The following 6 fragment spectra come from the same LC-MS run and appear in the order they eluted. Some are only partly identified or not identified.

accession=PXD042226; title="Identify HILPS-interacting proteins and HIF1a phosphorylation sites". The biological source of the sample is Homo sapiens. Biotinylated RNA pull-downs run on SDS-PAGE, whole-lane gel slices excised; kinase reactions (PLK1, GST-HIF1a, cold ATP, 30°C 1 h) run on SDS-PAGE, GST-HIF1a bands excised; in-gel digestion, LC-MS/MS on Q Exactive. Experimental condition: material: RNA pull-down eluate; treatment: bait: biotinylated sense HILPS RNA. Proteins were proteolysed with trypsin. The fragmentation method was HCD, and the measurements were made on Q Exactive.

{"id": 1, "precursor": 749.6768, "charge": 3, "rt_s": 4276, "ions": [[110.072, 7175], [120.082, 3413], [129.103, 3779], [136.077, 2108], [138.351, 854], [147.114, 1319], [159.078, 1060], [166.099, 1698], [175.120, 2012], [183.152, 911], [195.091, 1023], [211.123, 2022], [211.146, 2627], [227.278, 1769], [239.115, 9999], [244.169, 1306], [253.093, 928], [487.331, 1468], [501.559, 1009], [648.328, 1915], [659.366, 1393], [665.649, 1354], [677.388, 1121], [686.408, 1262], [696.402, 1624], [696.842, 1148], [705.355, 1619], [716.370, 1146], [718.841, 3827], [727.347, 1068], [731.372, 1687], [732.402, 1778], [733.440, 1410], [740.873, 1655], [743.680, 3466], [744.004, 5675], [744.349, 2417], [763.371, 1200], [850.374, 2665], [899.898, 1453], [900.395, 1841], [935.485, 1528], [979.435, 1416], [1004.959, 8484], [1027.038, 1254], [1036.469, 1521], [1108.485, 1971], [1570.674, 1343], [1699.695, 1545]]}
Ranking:
1. HTPLVE[+57.0215]FEEEESDKRESE: 0.35
2. HTPLVEFE[+57.0215]EEESDKRESE: 0.20
3. HTPLVEFEE[+57.0215]EESDKRESE: 0.20
4. anything else: 0.25
The peaks do not settle the modification site.
Peaks accounted for (first sequence): 648.328 y5, 763.371 y6 +D, 850.374 y7 +S, 979.435 y8 +E, 1108.485 y9 +E, 1699.695 y13, 899.898 y14(2+) +V, 1004.959 y16(2+) +PL, 239.115 b2 +HT, 716.370 b6-18, 211.123 a2, 743.680 p-18(3+), 744.004 p-17(3+), 183.152 PL-28 internal, 211.146 PL internal, 110.072 imm. H, 120.082 imm. F, 900.395 y14(2+) iso1

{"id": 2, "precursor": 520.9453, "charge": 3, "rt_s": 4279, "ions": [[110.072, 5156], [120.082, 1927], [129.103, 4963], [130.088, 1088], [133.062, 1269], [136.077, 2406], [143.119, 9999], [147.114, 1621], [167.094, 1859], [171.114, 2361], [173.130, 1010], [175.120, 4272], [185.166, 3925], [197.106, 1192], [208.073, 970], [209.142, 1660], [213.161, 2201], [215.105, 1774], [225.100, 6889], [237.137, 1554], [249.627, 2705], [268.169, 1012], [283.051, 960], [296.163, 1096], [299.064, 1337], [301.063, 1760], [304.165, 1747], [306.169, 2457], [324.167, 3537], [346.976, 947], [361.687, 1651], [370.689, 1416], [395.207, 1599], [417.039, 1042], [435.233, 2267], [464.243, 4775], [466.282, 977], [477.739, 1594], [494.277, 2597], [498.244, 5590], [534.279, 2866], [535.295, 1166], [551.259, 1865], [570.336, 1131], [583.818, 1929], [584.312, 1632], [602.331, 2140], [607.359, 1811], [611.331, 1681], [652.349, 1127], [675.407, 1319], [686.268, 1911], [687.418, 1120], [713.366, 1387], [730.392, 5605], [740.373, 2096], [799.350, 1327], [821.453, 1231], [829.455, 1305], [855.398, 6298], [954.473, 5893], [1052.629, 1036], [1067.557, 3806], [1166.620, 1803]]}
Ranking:
1. GISHVIVDEIH[+57.0215]ER: 0.70
2. anything else: 0.30
Peaks accounted for: 175.120 y1 +R, 304.165 y2 +E, 498.244 y3 +H[+57.0215], 249.627 y3(2+), 611.331 y4 +I, 306.169 y4(2+), 740.373 y5 +E, 370.689 y5(2+), 855.398 y6 +D, 954.473 y7 +V, 477.739 y7(2+), 1067.557 y8 +I, 534.279 y8(2+), 1166.620 y9 +V, 583.818 y9(2+), 652.349 y10(2+) +H, 435.233 y10(3+), 464.243 y11(3+) +S, 171.114 b2 +GI, 395.207 b4 +SH, 494.277 b5 +V, 607.359 b6 +I, 821.453 b8 +VD, 361.687 y5-18(2+), 143.119 a2, 466.282 a5, 185.166 VI-28 internal, 197.106 SH-28 internal, 209.142 HV-28 internal, 213.161 VI internal, 215.105 VD internal, 225.100 SH internal, 237.137 HV internal, 324.167 SHV internal, 110.072 imm. H

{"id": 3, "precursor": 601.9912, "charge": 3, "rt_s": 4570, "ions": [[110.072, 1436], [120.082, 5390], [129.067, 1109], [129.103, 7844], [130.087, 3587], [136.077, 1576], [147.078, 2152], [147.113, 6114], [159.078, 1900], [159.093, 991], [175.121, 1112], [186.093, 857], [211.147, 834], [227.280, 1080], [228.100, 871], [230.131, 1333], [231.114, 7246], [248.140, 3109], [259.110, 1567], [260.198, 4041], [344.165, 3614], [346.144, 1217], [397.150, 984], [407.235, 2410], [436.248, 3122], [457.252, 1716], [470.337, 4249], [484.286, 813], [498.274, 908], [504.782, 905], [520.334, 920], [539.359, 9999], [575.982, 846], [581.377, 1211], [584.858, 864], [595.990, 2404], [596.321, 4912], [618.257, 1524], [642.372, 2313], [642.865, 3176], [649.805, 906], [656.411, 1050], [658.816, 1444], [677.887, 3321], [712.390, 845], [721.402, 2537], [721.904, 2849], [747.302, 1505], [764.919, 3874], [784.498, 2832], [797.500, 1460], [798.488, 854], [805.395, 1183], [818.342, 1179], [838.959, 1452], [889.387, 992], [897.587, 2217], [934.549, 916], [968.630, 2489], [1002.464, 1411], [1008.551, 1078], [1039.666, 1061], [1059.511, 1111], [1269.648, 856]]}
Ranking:
1. QFSSADEAALKE[+57.0215]PIIK: 0.50
2. QFSSADEAALK[+57.0215]EPIIK: 0.25
3. anything else: 0.25
The peaks do not settle the modification site.
Peaks accounted for (first sequence): 147.113 y1 +K, 260.198 y2 +I, 470.337 y4 +PI, 784.498 y6 +KE[+57.0215], 897.587 y7 +L, 968.630 y8 +A, 1039.666 y9 +A, 520.334 y9(2+), 584.858 y10(2+) +E, 642.372 y11(2+) +D, 677.887 y12(2+) +A, 721.402 y13(2+) +S, 764.919 y14(2+) +S, 129.103 y1-18, 130.087 y1-17, 712.390 y13-18(2+), 259.110 b2-17, 346.144 b3-17, 618.257 b6-18, 747.302 b7-18, 818.342 b8-18, 1002.464 b10-18, 658.816 b12-18(2+), 248.140 a2, 595.990 p-18(3+), 596.321 p-17(3+), 159.078 SA internal, 211.147 PI internal, 120.082 imm. F, 721.904 y13(2+) iso1

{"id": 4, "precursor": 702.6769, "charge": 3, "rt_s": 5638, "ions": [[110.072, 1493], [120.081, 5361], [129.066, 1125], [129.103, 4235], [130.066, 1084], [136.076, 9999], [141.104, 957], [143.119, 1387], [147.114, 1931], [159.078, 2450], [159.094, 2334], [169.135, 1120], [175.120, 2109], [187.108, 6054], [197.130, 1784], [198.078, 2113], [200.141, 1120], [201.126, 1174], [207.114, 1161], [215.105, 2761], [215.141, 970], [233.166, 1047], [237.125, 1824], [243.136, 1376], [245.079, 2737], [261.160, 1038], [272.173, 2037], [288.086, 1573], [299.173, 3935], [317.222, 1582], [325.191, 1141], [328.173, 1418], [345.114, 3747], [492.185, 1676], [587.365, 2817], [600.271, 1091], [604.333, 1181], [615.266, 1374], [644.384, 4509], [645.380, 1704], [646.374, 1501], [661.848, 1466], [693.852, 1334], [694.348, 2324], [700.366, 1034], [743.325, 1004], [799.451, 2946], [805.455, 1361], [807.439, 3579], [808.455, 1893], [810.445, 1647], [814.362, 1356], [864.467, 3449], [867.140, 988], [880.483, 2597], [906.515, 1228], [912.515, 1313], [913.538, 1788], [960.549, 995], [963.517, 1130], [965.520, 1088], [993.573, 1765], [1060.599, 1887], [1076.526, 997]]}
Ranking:
1. DVDDGLQAAEE[+57.0215]VGYPVMIK: 0.35
2. DVDDGLQAAE[+57.0215]EVGYPVMIK: 0.30
3. DVDDGLQAAEEVGYPVM[+57.0215]IK: 0.10
4. anything else: 0.25
The peaks do not settle the modification site.
Peaks accounted for (first sequence): 147.114 y1 +K, 587.365 y5, 906.515 y8 +VGY, 215.105 b2 +DV, 615.266 b6, 743.325 b7 +Q, 814.362 b8 +A, 129.103 y1-18, 187.108 a2, 288.086 DDG internal, 299.173 GLQ internal, 328.173 PVM internal, 136.076 imm. Y

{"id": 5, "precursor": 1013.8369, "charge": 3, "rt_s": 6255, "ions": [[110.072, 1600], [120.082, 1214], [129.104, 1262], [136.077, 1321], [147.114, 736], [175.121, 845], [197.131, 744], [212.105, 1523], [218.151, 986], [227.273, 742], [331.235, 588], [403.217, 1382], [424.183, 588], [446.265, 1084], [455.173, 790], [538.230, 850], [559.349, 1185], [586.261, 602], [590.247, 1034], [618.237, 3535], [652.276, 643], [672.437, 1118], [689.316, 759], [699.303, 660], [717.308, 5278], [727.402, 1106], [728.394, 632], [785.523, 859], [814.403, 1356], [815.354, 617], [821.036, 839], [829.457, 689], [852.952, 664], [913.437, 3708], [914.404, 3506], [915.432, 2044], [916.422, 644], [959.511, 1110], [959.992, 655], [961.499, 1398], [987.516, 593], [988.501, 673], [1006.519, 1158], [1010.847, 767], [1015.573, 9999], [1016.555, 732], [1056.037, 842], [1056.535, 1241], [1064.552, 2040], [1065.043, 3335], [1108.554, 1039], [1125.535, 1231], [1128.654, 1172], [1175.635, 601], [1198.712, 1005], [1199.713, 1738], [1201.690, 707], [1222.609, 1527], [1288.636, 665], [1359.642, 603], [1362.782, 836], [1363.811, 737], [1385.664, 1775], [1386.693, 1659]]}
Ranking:
1. MADHYVPVPGGPNNNNYAN[+0.9840]VELILDIAK: 0.75
2. anything else: 0.25
Peaks accounted for: 147.114 y1 +K, 218.151 y2 +A, 331.235 y3 +I, 446.265 y4 +D, 559.349 y5 +L, 672.437 y6 +I, 785.523 y7 +L, 1128.654 y10 +N[+0.9840]VE, 1199.713 y11 +A, 1362.782 y12 +Y, 852.952 y15(2+) +NNN, 455.173 b4, 618.237 b5 +Y, 717.308 b6 +V, 913.437 b8 +PV, 129.104 y1-18, 1006.519 y19-18(2+), 699.303 b6-18, 1288.636 b24-18(2+), 590.247 a5, 689.316 a6, 212.105 PGG internal, 110.072 imm. H, 136.077 imm. Y

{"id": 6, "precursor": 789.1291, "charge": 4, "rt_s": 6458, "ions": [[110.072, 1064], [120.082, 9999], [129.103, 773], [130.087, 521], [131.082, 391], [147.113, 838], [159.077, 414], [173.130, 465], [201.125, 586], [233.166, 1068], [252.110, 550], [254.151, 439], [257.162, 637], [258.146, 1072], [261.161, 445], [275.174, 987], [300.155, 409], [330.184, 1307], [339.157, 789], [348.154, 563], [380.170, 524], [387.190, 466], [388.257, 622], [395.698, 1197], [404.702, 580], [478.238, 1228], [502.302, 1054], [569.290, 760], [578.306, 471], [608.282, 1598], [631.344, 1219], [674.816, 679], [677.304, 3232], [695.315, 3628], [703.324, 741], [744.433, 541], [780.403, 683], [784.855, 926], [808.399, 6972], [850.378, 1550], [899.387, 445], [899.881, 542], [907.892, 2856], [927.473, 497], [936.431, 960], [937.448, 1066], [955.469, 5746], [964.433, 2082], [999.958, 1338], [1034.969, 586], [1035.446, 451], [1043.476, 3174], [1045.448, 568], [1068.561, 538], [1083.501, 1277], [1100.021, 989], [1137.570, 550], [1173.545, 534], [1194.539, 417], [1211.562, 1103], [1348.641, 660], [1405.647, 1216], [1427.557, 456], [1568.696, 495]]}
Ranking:
1. HNQVESIFLSAIDM[+15.9949]YGH[+15.9949]QFC[+57.0215]IENLQK: 0.70
2. anything else: 0.30
Peaks accounted for: 147.113 y1 +K, 275.174 y2 +Q, 388.257 y3 +L, 502.302 y4 +N, 631.344 y5 +E, 744.433 y6 +I, 850.378 y13(2+), 907.892 y14(2+) +D, 964.433 y15(2+) +I, 999.958 y16(2+) +A, 1043.476 y17(2+) +S, 1100.021 y18(2+) +L, 1173.545 y19(2+) +F, 252.110 b2 +HN, 380.170 b3 +Q, 608.282 b5 +VE, 695.315 b6 +S, 808.399 b7 +I, 404.702 b7(2+), 955.469 b8 +F, 478.238 b8(2+), 1068.561 b9 +L, 129.103 y1-18, 130.087 y1-17, 257.162 y2-18, 258.146 y2-17, 899.387 y14-17(2+), 1034.969 y17-17(2+), 677.304 b6-18, 339.157 b6-18(2+), 395.698 b7-18(2+), 937.448 b8-18, 1137.570 b10-18, 569.290 b10-18(2+), 780.403 a7, 927.473 a8, 131.082 SA-28 internal, 159.077 SA internal, 173.130 SI-28 internal, 201.125 SI internal, 233.166 IF-28 internal, 261.161 IF internal, 300.155 AID internal, 387.190 SAID internal, 110.072 imm. H, 120.082 imm. F, 899.881 y14-17(2+) iso1